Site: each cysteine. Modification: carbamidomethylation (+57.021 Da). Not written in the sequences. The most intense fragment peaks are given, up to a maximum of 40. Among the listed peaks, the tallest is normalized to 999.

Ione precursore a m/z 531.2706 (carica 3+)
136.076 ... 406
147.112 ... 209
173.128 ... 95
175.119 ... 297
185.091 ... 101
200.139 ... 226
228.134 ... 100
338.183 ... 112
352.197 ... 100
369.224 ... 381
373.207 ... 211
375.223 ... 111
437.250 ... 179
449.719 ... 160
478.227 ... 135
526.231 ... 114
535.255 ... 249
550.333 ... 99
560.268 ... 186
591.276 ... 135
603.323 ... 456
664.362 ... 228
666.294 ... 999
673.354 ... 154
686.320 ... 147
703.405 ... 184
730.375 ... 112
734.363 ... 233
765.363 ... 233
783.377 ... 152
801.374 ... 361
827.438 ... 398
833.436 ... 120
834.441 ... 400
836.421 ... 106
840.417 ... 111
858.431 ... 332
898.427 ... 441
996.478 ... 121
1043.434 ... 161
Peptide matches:
1. LSHVINYVMCVEK (high, 99%)
PTMs: only the fixed ones; Calculated mass: 1590.7898 Da; Precursor error: +0.1 ppm; Bonds covered: 8 of 12; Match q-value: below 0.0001; Residues the ladder does not order: L1-H3, N6-Y7, V11-E12
Peaks accounted for: 136.076 is Y immonium; 147.112 is y(1); 173.128 is a(2); 338.183 is b(3); 375.223 is y(3); 437.250 is b(4); 535.255 is y(4); 550.333 is b(5); 666.294 is y(5); 765.363 is y(6); 827.438 is b(7)

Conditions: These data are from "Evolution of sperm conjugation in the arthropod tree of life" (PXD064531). Enzyme: trypsin. Data were collected on Orbitrap Fusion Lumos.